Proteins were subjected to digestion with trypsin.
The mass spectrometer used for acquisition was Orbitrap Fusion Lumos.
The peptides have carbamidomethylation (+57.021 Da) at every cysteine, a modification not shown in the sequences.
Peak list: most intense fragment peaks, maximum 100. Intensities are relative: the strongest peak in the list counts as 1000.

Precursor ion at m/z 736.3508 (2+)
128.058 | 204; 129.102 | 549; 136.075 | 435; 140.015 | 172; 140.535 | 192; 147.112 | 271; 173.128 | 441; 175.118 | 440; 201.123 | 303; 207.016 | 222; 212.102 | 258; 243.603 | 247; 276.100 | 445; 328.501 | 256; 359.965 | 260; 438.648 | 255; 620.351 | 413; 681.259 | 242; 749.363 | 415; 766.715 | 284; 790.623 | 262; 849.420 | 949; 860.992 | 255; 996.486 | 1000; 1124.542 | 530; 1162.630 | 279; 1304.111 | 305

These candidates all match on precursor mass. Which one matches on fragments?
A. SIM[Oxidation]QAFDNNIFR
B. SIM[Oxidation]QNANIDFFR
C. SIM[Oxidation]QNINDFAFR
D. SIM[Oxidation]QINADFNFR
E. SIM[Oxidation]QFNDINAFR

The answer is E. b and y ion matches: 4 for A, 4 for B, 4 for C, 4 for D and 6 for E.

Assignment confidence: 0.99
Peak identities: 173.13 is a2; 175.12 is y1; 201.12 is b2; 276.10 is int(M[Oxidation]Q); 620.35 is y5; 849.42 is y7; 996.49 is y8; 1124.54 is y9